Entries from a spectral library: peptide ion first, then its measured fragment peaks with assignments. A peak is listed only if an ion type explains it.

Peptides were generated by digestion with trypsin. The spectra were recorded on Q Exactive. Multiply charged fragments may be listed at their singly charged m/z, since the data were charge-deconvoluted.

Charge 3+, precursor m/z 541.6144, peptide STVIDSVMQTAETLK
101.071 (22) "immonium Q"
104.053 (100) "immonium M"
129.102 (54) "y(1)-H2O"
130.086 (20) "y(1)-NH3"
147.112 (39) "y(1)"
159.112 (9) "int(SV-CO)"
161.091 (34) "a(2)"
171.075 (17) "b(2)-H2O"
173.091 (9) "int(TA)"
173.128 (12) "int(TV-CO)"
185.164 (34) "int(VI-CO)"
187.107 (6) "int(SV)"
189.086 (37) "b(2)"
201.122 (13) "int(TV)"
203.065 (8) "int(DS)"
213.159 (16) "int(VI)"
215.138 (10) "int(TL)"
229.117 (15) "int(ID)"
260.105 (14) "int(MQ)"
260.195 (17) "y(2)"
270.143 (68) "b(3)-H2O"
284.122 (24) "int(DSV-H2O)"
288.154 (15) "b(3)"
298.139 (15) "int(IDS-H2O)"
302.133 (24) "int(DSV)"
316.150 (8) "int(IDS)"
328.185 (8) "int(VID)"
361.242 (30) "y(3)"
386.710 (16) "y(7)-H2O 2+"
403.182 (7) "int(TAET)"
415.216 (9) "int(VIDS)"
472.270 (7) "y(4)-H2O"
490.286 (14) "y(4)"
561.320 (32) "y(5)"
662.368 (68) "y(6)"
772.411 (7) "y(7)-H2O"
773.403 (25) "y(7)-NH3"
790.424 (31) "y(7)"
903.451 (15) "y(8)-H2O"
921.466 (28) "y(8)"
Certainty: confident

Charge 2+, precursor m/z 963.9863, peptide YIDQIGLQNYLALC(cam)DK
101.071 (9) "immonium Q"
129.102 (16) "y(1)-H2O"
130.085 (7) "y(1)-NH3"
136.075 (100) "immonium Y"
143.117 (8) "int(IG-CO)"
147.112 (15) "y(1)"
171.112 (6) "int(IG)"
185.128 (5) "int(LA)"
214.154 (5) "int(QI-CO)"
242.149 (8) "int(QI)"
243.107 (6) "int(QN)"
244.091 (53) "int(DQ)"
249.158 (91) "a(2)"
262.139 (16) "y(2)"
276.062 (7) "int(C(cam)D)"
277.153 (58) "b(2)"
278.112 (28) "int(NY)"
298.211 (8) "int(LAL)"
299.169 (7) "int(QIG)"
357.175 (28) "int(IDQ)"
391.195 (9) "int(NYL)"
392.178 (22) "b(3)"
422.167 (45) "y(3)"
492.240 (6) "a(4)"
502.224 (5) "b(4)-H2O"
520.236 (22) "b(4)"
535.252 (30) "y(4)"
606.287 (39) "y(5)"
633.322 (7) "b(5)"
719.370 (16) "y(6)"
882.429 (7) "y(7)"
996.472 (12) "y(8)"
1124.527 (12) "y(9)"
1237.605 (6) "y(10)"
1294.634 (43) "y(11)"
Certainty: confident

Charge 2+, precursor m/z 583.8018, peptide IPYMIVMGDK
104.053 (8) "immonium M"
129.102 (34) "y(1)-H2O"
130.086 (24) "y(1)-NH3"
136.075 (73) "immonium Y"
147.112 (41) "y(1)"
183.149 (31) "a(2)"
185.164 (10) "int(IV-CO)"
211.143 (18) "b(2)"
213.159 (7) "int(IV)"
217.136 (11) "int(MI-CO)"
233.128 (100) "int(PY-CO)"
245.132 (11) "int(MI)"
261.123 (60) "int(PY)"
267.116 (13) "int(YM-CO)"
295.110 (19) "int(YM)"
319.161 (35) "y(3)"
344.200 (11) "int(MIV)"
392.163 (38) "int(PYM)"
408.193 (9) "int(YMI)"
450.200 (56) "y(4)"
505.247 (19) "b(4)"
549.264 (45) "y(5)"
604.314 (7) "int(PYMIV)"
662.352 (45) "y(6)"
793.391 (91) "y(7)"
956.453 (68) "y(8)"
1053.506 (67) "y(9)"
Certainty: confident

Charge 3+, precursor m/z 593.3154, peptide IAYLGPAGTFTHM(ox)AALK
110.071 (12) "immonium H"
120.080 (17) "immonium F"
127.086 (11) "int(GP-CO)"
129.102 (36) "y(1)-H2O"
130.086 (15) "y(1)-NH3"
136.075 (100) "immonium Y"
141.102 (7) "int(PA-CO)"
143.118 (3) "int(LG-CO)"
147.112 (24) "y(1)"
155.081 (12) "int(GP)"
157.133 (35) "a(2)"
169.096 (9) "int(PA)"
171.113 (3) "int(LG)"
185.128 (32) "b(2)"
207.112 (9) "int(AY-CO)"
226.118 (8) "int(GPA)"
235.106 (10) "int(AY)"
242.184 (4) "y(2)-H2O"
249.159 (18) "int(YL-CO)"
260.196 (15) "y(2)"
277.154 (6) "int(YL)"
283.140 (3) "int(GPAG)"
331.232 (7) "y(3)"
348.191 (14) "b(3)"
549.301 (4) "y(5)"
659.334 (8) "y(13) 2+"
934.470 (4) "y(8)"
1092.539 (11) "y(10)"
1253.651 (11) "y(13)-CH4SO"
1260.635 (12) "y(12)"
1299.640 (6) "y(13)-H2O"
Certainty: confident

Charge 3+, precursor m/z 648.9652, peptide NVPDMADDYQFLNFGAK
101.071 (10) "immonium Q"
120.080 (50) "immonium F"
129.065 (3) "int(GA)"
129.102 (23) "y(1)-H2O"
130.086 (9) "y(1)-NH3"
136.075 (89) "immonium Y"
147.112 (18) "y(1)"
185.091 (10) "int(PD-CO)"
186.123 (100) "a(2)"
200.138 (4) "y(2)-H2O"
201.122 (4) "y(2)-NH3"
205.096 (4) "int(FG)"
213.086 (39) "int(PD)"
214.117 (19) "b(2)"
218.149 (6) "y(2)"
219.079 (4) "int(DM-CO)"
228.133 (4) "int(LN)"
247.072 (4) "int(DM)"
275.171 (14) "y(3)"
292.128 (4) "int(YQ)"
344.125 (18) "int(PDM)"
415.161 (5) "int(PDMA)"
422.236 (16) "y(4)"
519.250 (6) "y(5)-NH3"
530.188 (16) "int(PDMAD)"
536.282 (18) "y(5)"
645.214 (27) "int(PDMADD)"
796.429 (39) "y(7)"
907.458 (9) "y(8)-NH3"
924.487 (5) "y(8)"
Certainty: confident

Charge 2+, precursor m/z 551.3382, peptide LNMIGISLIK
104.053 (6) "immonium M"
129.102 (11) "y(1)-H2O"
130.086 (9) "y(1)-NH3"
143.117 (9) "int(IG-CO)"
147.112 (20) "y(1)"
171.112 (20) "int(IG)"
173.128 (54) "int(IS-CO)"
183.113 (31) "int(IS-H2O)"
200.139 (11) "a(2)"
201.123 (13) "int(IS)"
211.107 (23) "b(2)-NH3"
217.136 (13) "int(MI-CO)"
218.095 (6) "int(NM-CO)"
228.134 (100) "b(2)"
240.134 (9) "int(GIS-H2O)"
245.131 (3) "int(MI)"
246.090 (5) "int(NM)"
258.144 (15) "int(GIS)"
260.197 (18) "y(2)"
296.196 (4) "int(ISL-H2O)"
314.206 (3) "int(ISL)"
342.148 (7) "b(3)-NH3"
359.173 (19) "b(3)"
371.227 (17) "int(IGIS)"
373.278 (4) "y(3)"
460.312 (15) "y(4)"
630.417 (60) "y(6)"
743.499 (35) "y(7)"
874.539 (27) "y(8)"
988.577 (6) "y(9)"
Certainty: confident